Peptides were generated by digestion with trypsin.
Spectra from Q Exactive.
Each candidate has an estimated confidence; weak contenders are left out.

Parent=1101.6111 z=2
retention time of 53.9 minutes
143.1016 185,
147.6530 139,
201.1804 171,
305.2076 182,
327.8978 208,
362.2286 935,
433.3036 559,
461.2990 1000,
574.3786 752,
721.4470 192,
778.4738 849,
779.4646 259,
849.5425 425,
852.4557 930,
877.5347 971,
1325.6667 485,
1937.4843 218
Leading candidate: [iTRAQ8plex]-GVLFGVPGAFTPGC[Carbamidomethyl]SK[iTRAQ8plex] (high)
Error: -2.3 ppm; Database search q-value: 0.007; Residues the ladder does not order: P7-T11, P12-K16
Identified fragments:
143.1016 185 = unknown,
147.6530 139 = unknown,
201.1804 171 = unknown,
305.2076 182 = intact tag,
327.8978 208 = unknown,
362.2286 935 = b1,
433.3036 559 = a2,
461.2990 1000 = b2,
574.3786 752 = b3,
721.4470 192 = b4,
778.4738 849 = b5,
779.4646 259 = unknown,
849.5425 425 = a6,
852.4557 930 = y5,
877.5347 971 = b6,
1325.6667 485 = y10,
1937.4843 218 = unknown